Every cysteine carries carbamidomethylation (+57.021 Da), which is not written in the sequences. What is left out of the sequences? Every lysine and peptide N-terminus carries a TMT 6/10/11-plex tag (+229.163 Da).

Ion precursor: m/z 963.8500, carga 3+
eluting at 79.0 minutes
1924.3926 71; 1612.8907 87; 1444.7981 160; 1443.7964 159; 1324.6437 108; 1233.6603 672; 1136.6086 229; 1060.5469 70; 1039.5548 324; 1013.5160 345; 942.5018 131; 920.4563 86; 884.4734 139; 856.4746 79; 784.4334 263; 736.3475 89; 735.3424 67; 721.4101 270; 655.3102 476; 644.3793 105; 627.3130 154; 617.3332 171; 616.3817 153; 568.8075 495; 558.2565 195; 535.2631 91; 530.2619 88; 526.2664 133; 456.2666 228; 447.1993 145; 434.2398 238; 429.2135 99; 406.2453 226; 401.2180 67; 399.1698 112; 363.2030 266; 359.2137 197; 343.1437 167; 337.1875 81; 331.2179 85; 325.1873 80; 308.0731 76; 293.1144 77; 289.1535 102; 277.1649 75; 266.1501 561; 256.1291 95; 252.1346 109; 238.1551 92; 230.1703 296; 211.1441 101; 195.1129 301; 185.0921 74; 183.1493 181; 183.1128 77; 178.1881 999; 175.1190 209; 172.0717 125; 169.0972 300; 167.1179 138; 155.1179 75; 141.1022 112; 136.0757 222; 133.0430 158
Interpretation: EPPPAYEPPAPAPLPPPSAPSLQPSR - highly likely
Modifications: only the fixed ones | Calculated monoisotopic mass: 2888.5275 Da | Neutral mass: 2888.528 Da
Ions assigned:
- imm. Y, 136.0757
- y1, 175.1190
- cleaved tag, 230.1703
- internal-PSA, 256.1291
- internal-PPA, 266.1501
- a1, 331.2179
- internal-PAPA, 337.1875
- b1, 359.2137
- internal-PPPA, 363.2030
- internal-PPAY, 429.2135
- internal-PPAPA, 434.2398
- b2, 456.2666
- internal-PPPAY, 526.2664
- internal-PPAYE, 558.2565
- y11++, 568.8075
- y12++, 617.3332
- internal-PPPAYE, 655.3102
- b5, 721.4101
- y7, 784.4334
- a6, 856.4746
- b6, 884.4734
- y9, 942.5018
- b7, 1013.5160
- y10, 1039.5548
- y11, 1136.6086
- y12, 1233.6603
- y14, 1443.7964
- y14 M+1, 1444.7981

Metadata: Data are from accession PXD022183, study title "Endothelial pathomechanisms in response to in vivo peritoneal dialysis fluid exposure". Organism of origin: Homo sapiens. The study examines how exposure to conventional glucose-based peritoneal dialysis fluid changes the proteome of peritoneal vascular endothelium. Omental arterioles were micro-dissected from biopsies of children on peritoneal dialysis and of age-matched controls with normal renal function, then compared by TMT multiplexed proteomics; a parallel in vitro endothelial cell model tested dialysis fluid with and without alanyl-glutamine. Proteolytic enzyme: trypsin. Instrument: Q Exactive; fragmentation: HCD.